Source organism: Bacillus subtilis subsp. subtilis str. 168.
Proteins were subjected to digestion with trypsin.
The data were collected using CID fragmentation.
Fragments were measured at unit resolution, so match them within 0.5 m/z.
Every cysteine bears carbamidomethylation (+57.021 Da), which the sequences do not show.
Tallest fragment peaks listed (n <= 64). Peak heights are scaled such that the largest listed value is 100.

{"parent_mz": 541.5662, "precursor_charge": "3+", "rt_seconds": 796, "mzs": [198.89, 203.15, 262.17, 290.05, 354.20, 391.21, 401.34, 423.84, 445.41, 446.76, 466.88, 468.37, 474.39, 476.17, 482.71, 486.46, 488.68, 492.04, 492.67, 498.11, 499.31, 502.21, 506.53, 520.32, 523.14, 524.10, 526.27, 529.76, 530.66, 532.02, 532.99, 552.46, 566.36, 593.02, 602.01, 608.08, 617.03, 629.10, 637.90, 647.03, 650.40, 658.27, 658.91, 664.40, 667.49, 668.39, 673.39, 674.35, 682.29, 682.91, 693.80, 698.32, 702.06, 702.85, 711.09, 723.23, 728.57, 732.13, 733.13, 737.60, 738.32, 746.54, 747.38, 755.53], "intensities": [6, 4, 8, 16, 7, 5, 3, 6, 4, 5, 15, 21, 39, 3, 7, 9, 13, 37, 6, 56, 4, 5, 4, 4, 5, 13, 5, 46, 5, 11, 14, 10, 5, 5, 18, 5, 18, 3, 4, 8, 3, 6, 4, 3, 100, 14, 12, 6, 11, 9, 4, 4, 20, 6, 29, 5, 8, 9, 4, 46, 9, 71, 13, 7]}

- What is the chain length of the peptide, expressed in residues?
  Residue count: 15.

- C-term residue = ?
  It is leucine or isoleucine (L/I).

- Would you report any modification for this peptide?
  Modifications to report: none.

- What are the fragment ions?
  203.15 y2 +AL | 698.32 y7 | 466.88 y9^2 +PH | 524.10 y10^2 +N | 552.46 y11^2 +G | 617.03 y12^2 +E | 667.49 y13^2 +T | 732.13 y14^2 +E | 290.05 b2 +CE | 391.21 b3 +T | 682.29 b12^2 | 711.09 b13^2 +G | 474.39 b13^3 | 746.54 b14^2 +A | 498.11 b14^3 | 262.17 a2 | 673.39 b12-18^2 or b6-18

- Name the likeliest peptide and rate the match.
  {"CETEGNPHTHEAGAL": 0.99}

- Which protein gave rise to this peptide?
  Peptidyl-prolyl cis-trans isomerase B (ppiB, P35137), residues 72 to 86.